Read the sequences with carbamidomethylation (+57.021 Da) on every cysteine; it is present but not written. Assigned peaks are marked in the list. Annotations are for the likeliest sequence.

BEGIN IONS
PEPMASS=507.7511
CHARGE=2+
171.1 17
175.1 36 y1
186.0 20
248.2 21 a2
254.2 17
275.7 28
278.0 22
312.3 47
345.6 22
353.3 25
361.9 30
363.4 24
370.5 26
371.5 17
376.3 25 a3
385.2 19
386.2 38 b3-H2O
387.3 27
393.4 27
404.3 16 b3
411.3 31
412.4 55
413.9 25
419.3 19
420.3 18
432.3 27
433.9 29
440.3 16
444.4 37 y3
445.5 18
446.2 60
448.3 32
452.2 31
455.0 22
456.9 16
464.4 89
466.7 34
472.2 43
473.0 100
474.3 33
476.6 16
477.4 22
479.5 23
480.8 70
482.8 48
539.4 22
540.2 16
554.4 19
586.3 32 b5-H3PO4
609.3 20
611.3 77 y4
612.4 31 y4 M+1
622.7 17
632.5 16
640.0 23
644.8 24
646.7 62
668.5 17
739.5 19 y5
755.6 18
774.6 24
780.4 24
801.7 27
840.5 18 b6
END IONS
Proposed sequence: FQQS[Phospho]LRR, probability 0.99
PTMs: phosphorylation on S4
Elemental formula: C40H68N15O14P
Precursor mass error: +6.8 ppm
Backbone bonds with an ion: 4 of 6
Measured neutral mass: 1013.488 Da
Order taken from the database: F1-Q2, L5-R6

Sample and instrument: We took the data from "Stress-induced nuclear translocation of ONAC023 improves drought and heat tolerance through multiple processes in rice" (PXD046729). Sampled organism(s): Oryza sativa. Experimental condition: strain: Zhonghua 11 (japonica); material: seedlings; extract: anti-FLAG immunoprecipitation, in-gel trypsin digest. Instrument for these spectra: LTQ Orbitrap Velos. Fragment m/z values are accurate only to about 0.5.